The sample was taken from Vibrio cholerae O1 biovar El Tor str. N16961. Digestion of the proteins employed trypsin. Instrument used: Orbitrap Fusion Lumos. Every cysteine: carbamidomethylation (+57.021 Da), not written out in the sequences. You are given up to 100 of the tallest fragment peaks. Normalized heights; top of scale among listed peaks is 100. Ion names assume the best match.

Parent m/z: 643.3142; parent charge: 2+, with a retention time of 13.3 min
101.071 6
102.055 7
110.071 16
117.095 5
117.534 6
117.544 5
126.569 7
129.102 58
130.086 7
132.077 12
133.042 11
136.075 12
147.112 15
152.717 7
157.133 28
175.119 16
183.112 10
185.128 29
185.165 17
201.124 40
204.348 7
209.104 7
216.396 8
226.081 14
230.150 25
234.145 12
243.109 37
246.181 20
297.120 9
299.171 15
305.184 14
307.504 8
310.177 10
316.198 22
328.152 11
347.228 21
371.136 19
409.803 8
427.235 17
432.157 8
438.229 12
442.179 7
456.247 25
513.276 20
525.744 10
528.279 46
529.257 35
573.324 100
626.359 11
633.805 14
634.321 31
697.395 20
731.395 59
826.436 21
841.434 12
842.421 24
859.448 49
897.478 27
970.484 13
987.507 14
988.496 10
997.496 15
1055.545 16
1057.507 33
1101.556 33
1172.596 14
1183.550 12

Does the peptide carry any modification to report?
None.

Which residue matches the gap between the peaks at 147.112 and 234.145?
Difference 87.033, in line with serine (S) (residue mass 87.032).

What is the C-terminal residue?
K, that is, lysine.

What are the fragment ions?
- y1, 147.11
- y2, 234.15
- y3, 305.18
- y5, 513.28
- y6, 626.36
- y7, 697.40
- y8, 826.44
- y9, 897.48
- y10, 1057.51
- y10^2, 529.26
- y1-18, 129.10
- y1-17, 130.09
- b3-18, 371.14
- b4-18, 442.18
- a1, 102.06
- a2, 201.12
- imm(H), 110.07
- imm(C(cam)), 133.04

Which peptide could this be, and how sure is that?
EVCAEAIHAASK 0.99

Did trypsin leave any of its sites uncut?
There are none.

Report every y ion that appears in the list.
y1, y2, y3, y5, y6, y7, y8, y9 and y10.